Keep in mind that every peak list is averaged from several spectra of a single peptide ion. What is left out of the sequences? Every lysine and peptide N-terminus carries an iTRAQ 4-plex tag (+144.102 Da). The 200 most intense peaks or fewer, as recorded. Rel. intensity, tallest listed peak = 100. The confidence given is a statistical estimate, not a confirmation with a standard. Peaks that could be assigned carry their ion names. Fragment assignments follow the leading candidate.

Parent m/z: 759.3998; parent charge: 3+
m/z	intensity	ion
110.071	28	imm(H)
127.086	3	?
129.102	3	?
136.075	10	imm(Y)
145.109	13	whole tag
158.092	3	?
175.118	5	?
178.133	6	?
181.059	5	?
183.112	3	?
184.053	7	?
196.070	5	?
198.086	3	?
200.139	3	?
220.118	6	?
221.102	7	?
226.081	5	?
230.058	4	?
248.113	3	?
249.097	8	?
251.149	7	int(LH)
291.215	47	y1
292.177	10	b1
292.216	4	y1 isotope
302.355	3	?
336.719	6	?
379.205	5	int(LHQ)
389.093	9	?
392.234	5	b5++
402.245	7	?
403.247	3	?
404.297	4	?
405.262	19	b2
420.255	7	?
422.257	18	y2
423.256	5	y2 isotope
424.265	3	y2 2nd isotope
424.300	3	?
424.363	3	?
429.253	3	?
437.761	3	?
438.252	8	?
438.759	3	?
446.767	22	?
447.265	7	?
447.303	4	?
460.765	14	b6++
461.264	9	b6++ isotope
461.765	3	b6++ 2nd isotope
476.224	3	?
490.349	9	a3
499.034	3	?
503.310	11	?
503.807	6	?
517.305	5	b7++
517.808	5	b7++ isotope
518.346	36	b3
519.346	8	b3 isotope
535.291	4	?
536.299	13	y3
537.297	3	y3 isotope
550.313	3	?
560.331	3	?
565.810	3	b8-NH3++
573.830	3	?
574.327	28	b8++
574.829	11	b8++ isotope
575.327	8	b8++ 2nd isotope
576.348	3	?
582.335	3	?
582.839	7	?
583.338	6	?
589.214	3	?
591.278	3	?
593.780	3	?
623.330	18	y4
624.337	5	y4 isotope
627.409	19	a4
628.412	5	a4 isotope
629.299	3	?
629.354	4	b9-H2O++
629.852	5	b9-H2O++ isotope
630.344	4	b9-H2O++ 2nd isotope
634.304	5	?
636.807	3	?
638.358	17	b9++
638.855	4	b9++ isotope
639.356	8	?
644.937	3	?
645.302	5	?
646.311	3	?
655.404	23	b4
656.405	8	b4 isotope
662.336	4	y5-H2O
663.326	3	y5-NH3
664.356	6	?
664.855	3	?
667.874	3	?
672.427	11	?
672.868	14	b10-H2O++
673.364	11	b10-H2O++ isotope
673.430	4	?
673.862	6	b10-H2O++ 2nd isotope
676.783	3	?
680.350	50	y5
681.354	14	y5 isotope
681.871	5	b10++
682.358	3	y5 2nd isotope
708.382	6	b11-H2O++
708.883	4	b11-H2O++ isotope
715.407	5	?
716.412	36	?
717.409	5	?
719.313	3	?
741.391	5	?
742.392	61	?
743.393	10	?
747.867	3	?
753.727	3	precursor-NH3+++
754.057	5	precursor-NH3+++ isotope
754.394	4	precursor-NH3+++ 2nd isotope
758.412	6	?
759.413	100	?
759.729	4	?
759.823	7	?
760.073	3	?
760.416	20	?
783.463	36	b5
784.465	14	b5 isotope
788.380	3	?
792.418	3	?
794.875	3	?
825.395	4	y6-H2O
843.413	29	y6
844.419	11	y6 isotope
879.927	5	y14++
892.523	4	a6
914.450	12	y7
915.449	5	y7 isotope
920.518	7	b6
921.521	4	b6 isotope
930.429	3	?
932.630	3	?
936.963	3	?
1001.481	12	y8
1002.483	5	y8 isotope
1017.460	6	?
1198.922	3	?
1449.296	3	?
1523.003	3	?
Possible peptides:
1. FILHQHINQSAYGSNMK 0.99
Modifications: only the fixed ones; Monoisotopic mass: 2275.1775 Da; Share of listed intensity explained: 55%; Cleavages seen: 16 of 16; Order taken from the database: none

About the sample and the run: The sample derives from Plasmodium falciparum. Ion dissociation was performed by HCD.